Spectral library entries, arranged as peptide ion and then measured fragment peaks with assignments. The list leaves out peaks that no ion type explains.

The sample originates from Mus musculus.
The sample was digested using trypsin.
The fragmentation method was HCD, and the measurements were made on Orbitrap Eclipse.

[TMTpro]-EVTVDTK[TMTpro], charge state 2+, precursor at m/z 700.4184
305.21[598] <cleaved tag>
406.26[185] <a1>
434.26[999] <b1>
451.32[521] <y1>
505.33[172] <a2>
533.33[461] <b2>
552.37[894] <y2>
616.36[122] <b3-H2O>
634.37[532] <b3>
667.39[494] <y3>
705.45[119] <a4>
715.43[160] <b4-H2O>
733.44[256] <b4>
766.46[176] <y4>
848.47[800] <b5>
867.51[380] <y5>
949.51[118] <b6>
966.58[248] <y6>
Confidence: near certain, 99%

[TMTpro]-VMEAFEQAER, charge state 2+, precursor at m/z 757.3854
120.08[310] <Imm-F>
158.09[171] <y1-NH3>
175.12[999] <y1>
287.14[98] <y2-NH3>
304.16[96] <y2>
305.21[595] <cleaved tag>
311.13[92] <int. EQA-H2O>
329.15[61] <int. EQA>
332.13[228] <int. MEA>
348.16[64] <int. EAF>
358.17[82] <y3-NH3>
375.20[131] <y3>
376.29[341] <a1>
404.28[571] <b1>
405.18[116] <int. FEQ>
476.21[104] <int. AFEQ>
479.20[63] <int. MEAF>
485.25[106] <y4-H2O>
486.23[109] <y4-NH3>
503.26[633] <y4>
535.32[262] <b2>
632.30[100] <y5>
636.37[61] <a3>
664.37[360] <b3>
707.41[81] <a4>
735.40[601] <b4>
779.37[86] <y6>
850.40[700] <y7>
854.48[112] <a5>
882.47[262] <b5>
979.45[180] <y8>
1011.51[236] <b6>
1110.49[441] <y9>
1139.57[83] <b7>
Confidence: near certain, 99%